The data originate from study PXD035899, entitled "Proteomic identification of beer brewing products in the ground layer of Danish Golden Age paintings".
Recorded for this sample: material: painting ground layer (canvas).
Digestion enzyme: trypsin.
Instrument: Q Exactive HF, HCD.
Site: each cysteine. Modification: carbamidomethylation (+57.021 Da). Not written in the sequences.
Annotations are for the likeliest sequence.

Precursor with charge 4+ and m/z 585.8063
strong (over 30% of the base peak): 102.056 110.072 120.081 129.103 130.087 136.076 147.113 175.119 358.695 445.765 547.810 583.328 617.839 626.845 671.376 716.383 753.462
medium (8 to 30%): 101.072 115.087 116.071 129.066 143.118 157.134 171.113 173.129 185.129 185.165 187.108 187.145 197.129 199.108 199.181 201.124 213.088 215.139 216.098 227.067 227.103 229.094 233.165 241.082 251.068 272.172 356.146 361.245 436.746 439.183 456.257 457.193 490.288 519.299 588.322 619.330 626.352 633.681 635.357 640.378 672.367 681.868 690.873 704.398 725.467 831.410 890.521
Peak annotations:
  147.113 y1 +K
  361.245 y3 +TI
  490.288 y4 +E
  619.330 y5 +E
  716.383 y6 +P
  358.695 y6(2+)
  831.410 y7 +D
  456.257 b4
  640.378 b6 +IA
  753.462 b7 +L
  890.521 b8 +H
  445.765 b8(2+)
  519.299 b9(2+) +F
  547.810 b10(2+) +G
  583.328 b11(2+) +A
  626.845 b12(2+) +S
  690.873 b13(2+) +Q
  129.103 y1-H2O
  130.087 y1-NH3
  617.839 b12-H2O(2+)
  681.868 b13-H2O(2+)
  725.467 a7
  129.066 int GA
  143.118 int LG-CO
  157.134 int IA-CO
  171.113 int LG
  185.129 int IA
  187.145 int TI-CO
  197.129 int TI-H2O
  199.108 int PE-CO
  213.088 int DP
  215.139 int TI
  216.098 int SQ
  227.103 int PE
  356.146 int PEE
  457.193 int PEET
  101.072 immonium Q
  102.056 immonium E
  110.072 immonium H
  120.081 immonium F
Candidates:
1. RLGEIALHFGASQEDPEETIK	99%
Mods: none; Theoretical neutral mass: 2339.1757 Da; Bond coverage: 15 of 20; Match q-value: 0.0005; Taxon: Saccharomyces cerevisiae; Observed mass: 2339.196 Da